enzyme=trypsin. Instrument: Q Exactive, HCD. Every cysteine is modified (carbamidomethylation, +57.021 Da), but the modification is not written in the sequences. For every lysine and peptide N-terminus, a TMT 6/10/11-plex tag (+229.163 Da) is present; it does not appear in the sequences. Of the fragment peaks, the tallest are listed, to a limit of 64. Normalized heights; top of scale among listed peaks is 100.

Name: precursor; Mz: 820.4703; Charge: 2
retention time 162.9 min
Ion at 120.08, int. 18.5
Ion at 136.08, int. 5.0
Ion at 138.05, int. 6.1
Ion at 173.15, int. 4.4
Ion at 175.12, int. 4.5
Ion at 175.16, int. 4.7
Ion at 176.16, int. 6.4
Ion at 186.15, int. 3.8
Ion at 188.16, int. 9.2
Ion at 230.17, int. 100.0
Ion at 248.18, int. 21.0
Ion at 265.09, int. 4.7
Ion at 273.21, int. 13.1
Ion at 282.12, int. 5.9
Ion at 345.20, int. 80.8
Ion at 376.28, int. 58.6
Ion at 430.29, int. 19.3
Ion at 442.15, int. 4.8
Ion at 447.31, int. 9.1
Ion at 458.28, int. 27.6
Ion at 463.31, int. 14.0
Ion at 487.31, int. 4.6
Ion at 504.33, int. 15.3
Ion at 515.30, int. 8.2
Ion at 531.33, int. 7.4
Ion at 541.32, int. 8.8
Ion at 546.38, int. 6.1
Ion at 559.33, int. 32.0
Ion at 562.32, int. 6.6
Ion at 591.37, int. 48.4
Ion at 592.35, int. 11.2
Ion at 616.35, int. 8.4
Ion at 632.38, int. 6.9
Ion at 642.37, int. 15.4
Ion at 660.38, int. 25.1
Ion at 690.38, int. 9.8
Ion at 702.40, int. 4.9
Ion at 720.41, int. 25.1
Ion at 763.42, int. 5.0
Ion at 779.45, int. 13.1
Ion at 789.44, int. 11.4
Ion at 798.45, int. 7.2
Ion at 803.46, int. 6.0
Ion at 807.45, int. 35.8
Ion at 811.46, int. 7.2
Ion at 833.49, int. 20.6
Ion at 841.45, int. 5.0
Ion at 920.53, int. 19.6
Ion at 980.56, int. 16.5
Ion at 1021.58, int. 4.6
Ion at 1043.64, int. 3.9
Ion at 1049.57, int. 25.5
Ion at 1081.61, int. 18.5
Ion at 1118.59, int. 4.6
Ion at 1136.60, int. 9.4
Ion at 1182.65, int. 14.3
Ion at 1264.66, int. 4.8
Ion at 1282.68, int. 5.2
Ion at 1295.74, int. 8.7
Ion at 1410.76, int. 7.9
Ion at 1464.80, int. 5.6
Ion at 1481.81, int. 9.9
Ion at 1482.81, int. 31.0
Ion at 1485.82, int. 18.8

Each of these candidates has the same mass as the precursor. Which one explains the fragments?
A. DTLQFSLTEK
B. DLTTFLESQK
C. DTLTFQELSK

DLTTFLESQK (B).

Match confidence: confident
Peaks accounted for: 120.08: imm(F), 230.17: whole tag, 345.20: b1, 376.28: y1, 430.29: a2, 458.28: b2, 487.31: y2-NH3, 504.33: y2, 531.33: a3, 541.32: b3-H2O, 559.33: b3, 591.37: y3, 632.38: a4, 642.37: b4-H2O, 660.38: b4, 702.40: y4-H2O, 720.41: y4, 779.45: a5, 789.44: b5-H2O, 807.45: b5, 811.46: precursor-H2O++, 833.49: y5, 920.53: b6, 980.56: y6, 1021.58: a7, 1049.57: b7, 1081.61: y7, 1118.59: b8-H2O, 1136.60: b8, 1182.65: y8, 1264.66: b9, 1295.74: y9